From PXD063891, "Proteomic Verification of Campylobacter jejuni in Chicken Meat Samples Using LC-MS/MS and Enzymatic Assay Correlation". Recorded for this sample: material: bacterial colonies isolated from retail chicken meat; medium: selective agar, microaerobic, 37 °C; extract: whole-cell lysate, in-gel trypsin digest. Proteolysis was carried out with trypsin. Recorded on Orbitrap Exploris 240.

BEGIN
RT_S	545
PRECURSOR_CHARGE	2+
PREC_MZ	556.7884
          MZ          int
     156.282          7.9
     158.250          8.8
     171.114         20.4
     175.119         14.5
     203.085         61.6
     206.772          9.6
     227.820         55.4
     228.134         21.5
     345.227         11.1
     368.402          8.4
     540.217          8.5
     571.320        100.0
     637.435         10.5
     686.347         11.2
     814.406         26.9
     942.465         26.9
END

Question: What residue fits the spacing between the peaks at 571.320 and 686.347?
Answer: A gap of 115.027 fits aspartate (D), residue mass 115.027.

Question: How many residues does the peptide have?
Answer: Residues: 12.

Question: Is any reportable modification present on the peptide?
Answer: The answer is no.

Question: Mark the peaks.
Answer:
175.119 y1 +R
345.227 y3 +IG
571.320 y5 +PE
686.347 y6 +D
814.406 y8 +GA
942.465 y10 +GA
171.114 b2 +GL
228.134 b3 +G

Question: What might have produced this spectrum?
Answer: GLGAGADPEIGR
Reliability: 99%

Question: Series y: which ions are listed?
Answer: y1, y3, y5, y6, y8 and y10.